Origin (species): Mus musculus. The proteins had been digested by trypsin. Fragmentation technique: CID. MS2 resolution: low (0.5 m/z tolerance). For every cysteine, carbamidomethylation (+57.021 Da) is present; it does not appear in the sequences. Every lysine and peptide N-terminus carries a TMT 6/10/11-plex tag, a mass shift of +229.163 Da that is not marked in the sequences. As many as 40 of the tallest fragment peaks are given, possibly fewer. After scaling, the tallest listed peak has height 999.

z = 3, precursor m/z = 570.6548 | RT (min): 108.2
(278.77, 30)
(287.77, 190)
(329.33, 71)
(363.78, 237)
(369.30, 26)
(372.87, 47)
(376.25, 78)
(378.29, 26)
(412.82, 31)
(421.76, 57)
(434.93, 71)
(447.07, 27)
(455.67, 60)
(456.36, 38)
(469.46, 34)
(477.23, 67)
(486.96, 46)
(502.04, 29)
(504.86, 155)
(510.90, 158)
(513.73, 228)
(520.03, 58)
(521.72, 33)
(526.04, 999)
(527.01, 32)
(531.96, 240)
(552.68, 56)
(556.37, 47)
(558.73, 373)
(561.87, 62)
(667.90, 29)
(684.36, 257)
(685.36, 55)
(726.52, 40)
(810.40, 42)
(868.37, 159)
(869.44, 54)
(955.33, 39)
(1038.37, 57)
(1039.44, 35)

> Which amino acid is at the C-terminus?
Residue: lysine (K).

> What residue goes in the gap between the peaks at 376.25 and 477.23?
It works out to 100.98, which fits threonine (T) (residue mass 101.05).

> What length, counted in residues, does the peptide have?
A total of 11 residues.

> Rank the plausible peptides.
1. LLLDPSST(+79.97)PTK - 95%

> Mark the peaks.
287.77 → y3^2
329.33 → y4-H3PO4^2
372.87 → y5-H3PO4^2
376.25 → y1
378.29 → y4^2
421.76 → y5^2
434.93 → b6^2
456.36 → b2
477.23 → y2
504.86 → y7-H2O^2
513.73 → y7^2
520.03 → b8-H3PO4^2
556.37 → y3-H2O
667.90 → b10^2
684.36 → b4 or y10^2
868.37 → b6
869.44 → b6 isotope

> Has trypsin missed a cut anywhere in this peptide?
It has none.

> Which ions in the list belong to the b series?
b2, b6 and b10.

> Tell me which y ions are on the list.
y1, y2, y3, y4, y5 and y7.

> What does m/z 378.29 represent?
m/z 378.29: y4^2, the last 4 residues (TPTK), charge 2+.